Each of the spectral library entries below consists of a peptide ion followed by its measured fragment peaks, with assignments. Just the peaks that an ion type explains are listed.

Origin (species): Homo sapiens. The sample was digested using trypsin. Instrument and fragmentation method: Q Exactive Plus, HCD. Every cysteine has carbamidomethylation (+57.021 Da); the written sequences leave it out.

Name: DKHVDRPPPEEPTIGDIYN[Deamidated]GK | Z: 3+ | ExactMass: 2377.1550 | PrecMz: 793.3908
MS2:
110.07	183 <immonium H>
129.10	247 <y(1)-H2O+>
136.08	110 <immonium Y>
199.11	85 <internal-PT>
204.13	503 <y(2)+>
226.12	170 <b(2)-H2O+>
244.13	129 <b(2)+>
301.15	110 <y(3)-H2O+>
319.16	399 <y(3)+>
363.18	298 <b(3)-H2O+>
381.19	116 <b(3)+>
480.26	117 <b(4)+>
482.23	139 <y(4)+>
539.77	179 <y(10)++>
595.30	214 <y(5)+>
650.82	167 <b(11)++>
651.32	237 <b(11)++ isotope>
712.35	696 <y(19)+++>
712.68	999 <y(19)+++ isotope>
751.38	190 <b(6)+>
755.05	219 <y(20)+++>
767.36	184 <y(7)+>
787.38	207 <precursor-H2O+++>
787.72	471 <precursor-NH3+++>
892.44	272 <b(16)++>
948.97	140 <b(17)++>
949.47	180 <b(17)++ isotope>
949.97	404 <y(17)++>
999.49	275 <y(18)++>
999.99	466 <y(18)++ isotope>
1068.04	182 <y(19)++>
1078.55	307 <y(10)+>
1300.63	119 <b(11)+>
Reliability: 99%